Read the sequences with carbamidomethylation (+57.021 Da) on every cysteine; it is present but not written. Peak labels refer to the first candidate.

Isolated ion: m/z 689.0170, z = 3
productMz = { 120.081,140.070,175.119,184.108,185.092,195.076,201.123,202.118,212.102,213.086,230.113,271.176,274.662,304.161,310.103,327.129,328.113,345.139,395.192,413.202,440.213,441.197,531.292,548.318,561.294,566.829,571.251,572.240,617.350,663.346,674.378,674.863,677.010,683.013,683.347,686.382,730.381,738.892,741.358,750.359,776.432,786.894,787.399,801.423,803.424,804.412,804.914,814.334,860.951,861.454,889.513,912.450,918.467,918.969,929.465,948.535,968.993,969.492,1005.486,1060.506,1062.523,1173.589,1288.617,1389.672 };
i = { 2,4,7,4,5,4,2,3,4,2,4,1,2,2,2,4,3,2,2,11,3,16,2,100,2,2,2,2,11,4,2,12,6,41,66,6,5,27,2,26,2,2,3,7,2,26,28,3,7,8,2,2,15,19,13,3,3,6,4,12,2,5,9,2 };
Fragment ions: 175.119 = y1 +R; 548.318 = y4 +PYI; 274.662 = y4^2; 663.346 = y5 +D; 776.432 = y6 +L; 889.513 = y7 +L; 566.829 = y9^2 +SR; 617.350 = y10^2 +T; 674.863 = y11^2 +D; 738.892 = y12^2 +Q; 804.412 = y13^2 +M; 860.951 = y14^2 +L; 918.467 = y15^2 +D; 968.993 = y16^2 +T; 230.113 = b2 +QT; 345.139 = b3 +D; 271.176 = y2-NH3; 531.292 = y4-NH3; 730.381 = y12-NH3^2; 212.102 = b2-H2O; 213.086 = b2-NH3; 327.129 = b3-H2O; 328.113 = b3-NH3; 440.213 = b4-H2O; 441.197 = b4-NH3; 571.251 = b5-H2O; 572.240 = b5-NH3; 814.334 = b7-H2O; 750.359 = b13-H2O^2; 202.118 = a2; 683.013 = parent-H2O^3; 683.347 = parent-NH3^3; 804.914 = y13^2 isotope; 861.454 = y14^2 isotope; 918.969 = y15^2 isotope; 969.492 = y16^2 isotope
Likeliest peptide: QTDLMQDTSRLLDPYIR 99%
PTMs: none; Formula: C88H145N25O30S; Mass error: -0.9 ppm; Intensity explained: 80%; Protein match: Oncostatin-M (OSM, P13725); Position in protein: 45-61; Neutral mass: 2064.029 Da; Order not shown by the fragments: S9-R10, P14-I16

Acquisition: The sample is from Homo sapiens. Enzymatic digestion was performed using trypsin. Acquired with HCD fragmentation.